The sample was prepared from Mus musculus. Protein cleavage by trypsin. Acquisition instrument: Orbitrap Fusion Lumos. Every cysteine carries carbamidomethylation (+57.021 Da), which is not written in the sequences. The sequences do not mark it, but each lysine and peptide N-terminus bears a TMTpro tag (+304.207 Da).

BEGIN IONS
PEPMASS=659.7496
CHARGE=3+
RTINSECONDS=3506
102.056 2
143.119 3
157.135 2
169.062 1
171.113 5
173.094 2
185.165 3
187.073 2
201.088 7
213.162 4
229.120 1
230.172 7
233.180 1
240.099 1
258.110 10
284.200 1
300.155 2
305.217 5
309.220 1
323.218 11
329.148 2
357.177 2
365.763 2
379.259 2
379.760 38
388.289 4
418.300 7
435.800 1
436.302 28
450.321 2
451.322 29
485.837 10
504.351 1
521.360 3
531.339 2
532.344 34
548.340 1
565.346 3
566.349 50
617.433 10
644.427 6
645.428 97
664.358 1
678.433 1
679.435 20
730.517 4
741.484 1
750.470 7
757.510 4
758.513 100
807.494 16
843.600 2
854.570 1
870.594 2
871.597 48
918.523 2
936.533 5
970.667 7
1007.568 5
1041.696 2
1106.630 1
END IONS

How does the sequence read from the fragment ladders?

For precursor m/z 659.7496 and charge 3+: neutral mass 1976.227 Da.

y series read C-terminus first; origin at water plus a proton (19.018):
y1 451.322: +432.304 = K(+304.21)
y2 566.349: +115.027 = D
y3 679.435: +113.086 = L/I
y4 750.470: +71.035 = A
y5 807.494: +57.024 = G
y6 936.533: +129.039 = E
y7 1007.568: +71.035 = A
Remaining mass between the last y ion and MH+: 969.67 = an open gap

b series (read from the N-terminus; start 1.007, a proton):
b1 418.300: +417.293 = L/I with the terminal +304.21
b2 532.344: +114.044 = N
b3 645.428: +113.084 = L/I
b4 758.513: +113.085 = L/I
b5 871.597: +113.084 = L/I
b6 970.667: +99.070 = V
b7 1041.696: +71.029 = A

Record: peptide LNIIIVAEGAIDK, matched; mass 1976.217 Da, calculated. The steps do not tell L from I, so the letters chosen there are not shown by the ladders.

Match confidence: 0.99
Annotated peaks: 758.513 is b4; 645.428 is b3; 566.349 is y2; 871.597 is b5; 532.344 is b2; 451.322 is y1; 679.435 is y3; 807.494 is y5; 258.110 is int AEG; 617.433 is a3; 970.667 is b6; 750.470 is y4; 418.300 is b1; 201.088 is int AE; 305.217 is cleaved tag; 171.113 is int VA; 936.533 is y6; 1007.568 is y7; 730.517 is a4; 213.162 is int IV; 143.119 is int VA-CO; 185.165 is int IV-CO; 300.155 is int VAE; 187.073 is int EG; 1041.696 is b7; 329.148 is int AEGA; 843.600 is a5; 102.056 is immonium E; 357.177 is int VAEG; 173.094 is int AE-CO; 918.523 is y6-H2O; 284.200 is int IVA; 240.099 is int AEG-H2O; 741.484 is b4-NH3; 854.570 is b5-NH3; 548.340 is y2-H2O; 229.120 is int ID; 504.351 is a2; 169.062 is int EG-H2O